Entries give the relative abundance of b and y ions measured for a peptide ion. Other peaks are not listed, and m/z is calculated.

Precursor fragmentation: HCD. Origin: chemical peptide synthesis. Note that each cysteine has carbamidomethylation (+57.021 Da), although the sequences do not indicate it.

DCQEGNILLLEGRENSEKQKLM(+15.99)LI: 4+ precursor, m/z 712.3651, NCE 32
132.102 31 y(1)
245.186 23 y(2)
276.065 100 b(2)
392.221 12 y(3)
404.123 26 b(3)
521.284 6 y(13)^3+
533.166 9 b(4)
633.400 9 y(5)
639.687 14 y(16)^3+
677.382 20 y(17)^3+
704.230 7 b(6)
715.077 6 y(18)^3+
772.098 15 y(20)^3+
781.422 38 y(13)^2+
815.112 10 y(21)^3+
817.315 16 b(7)
845.943 40 y(14)^2+
902.485 73 y(15)^2+
959.027 75 y(16)^2+
1015.569 58 y(17)^2+
1072.111 12 y(18)^2+
1157.644 10 y(20)^2+

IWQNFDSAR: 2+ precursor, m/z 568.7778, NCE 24
175.119 2 y(1)
246.156 2 y(2)
298.145 1 y(5)^2+
300.171 54 b(2)
333.188 7 y(3)
419.196 9 y(7)^2+
428.229 11 b(3)
448.215 11 y(4)
512.236 40 y(8)^2+
542.272 3 b(4)
595.283 11 y(5)
689.341 2 b(5)
709.326 44 y(6)
804.367 1 b(6)
837.385 100 y(7)
891.400 1 b(7)
962.437 1 b(8)
1023.464 9 y(8)

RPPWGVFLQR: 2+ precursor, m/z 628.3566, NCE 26
175.119 61 y(1)
254.161 7 b(2)
477.271 10 b(8)^2+
541.301 8 b(9)^2+
550.306 82 y(9)^2+
693.383 9 b(6)
840.452 24 b(7)
953.536 27 b(8)
1002.552 19 y(8)
1081.594 50 b(9)
1099.605 100 y(9)